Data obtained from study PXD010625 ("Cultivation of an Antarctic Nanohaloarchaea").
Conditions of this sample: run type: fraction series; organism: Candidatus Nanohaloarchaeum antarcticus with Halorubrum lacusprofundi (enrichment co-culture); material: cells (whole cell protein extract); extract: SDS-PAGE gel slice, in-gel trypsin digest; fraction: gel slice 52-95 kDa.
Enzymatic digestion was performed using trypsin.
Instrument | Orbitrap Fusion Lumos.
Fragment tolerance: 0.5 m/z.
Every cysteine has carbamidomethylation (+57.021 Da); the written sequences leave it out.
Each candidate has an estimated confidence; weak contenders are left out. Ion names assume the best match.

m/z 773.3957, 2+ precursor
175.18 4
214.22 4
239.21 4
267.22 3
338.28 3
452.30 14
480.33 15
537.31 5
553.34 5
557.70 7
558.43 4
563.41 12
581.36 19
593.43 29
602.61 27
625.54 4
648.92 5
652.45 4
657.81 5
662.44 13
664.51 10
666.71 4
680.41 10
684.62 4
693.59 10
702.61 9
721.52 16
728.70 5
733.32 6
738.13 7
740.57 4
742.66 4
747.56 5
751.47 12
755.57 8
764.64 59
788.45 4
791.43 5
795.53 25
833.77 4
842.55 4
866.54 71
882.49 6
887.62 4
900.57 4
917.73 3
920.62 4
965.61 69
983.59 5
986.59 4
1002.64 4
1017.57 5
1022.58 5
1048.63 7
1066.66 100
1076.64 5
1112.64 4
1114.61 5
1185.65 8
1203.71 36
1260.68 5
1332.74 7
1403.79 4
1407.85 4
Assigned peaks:
y1 +R	175.18
y5	563.41
y6 +T	664.51
y7 +M	795.53
y8 +A	866.54
y9 +V	965.61
y10 +T	1066.66
y11 +H	1203.71
y11(2+)	602.61
y12 +E	1332.74
y13 +A	1403.79
y13(2+)	702.61
y14(2+) +A	738.13
b3 +AAA	214.22
b5 +EH	480.33
b6 +T	581.36
b7 +V	680.41
b8 +A	751.47
b9 +M	882.49
b10 +T	983.59
y10-18	1048.63
y11-18	1185.65
y11-18(2+)	593.43
y13-18(2+)	693.59
b7-18	662.44
b11-18	1112.64
a5	452.30
a6	553.34
a7	652.45
precursor-18(2+)	764.64
Candidates, best first:
#1 AAAEHTVAMTFAVAR (99%)
Mods: none | Chemical formula: C67H108N20O20S | Error: -0.1 ppm | Explained intensity: 79% | Backbone bonds with an ion: 11 of 14 | Observed mass: 1544.777 Da | Order taken from the database: F11-A14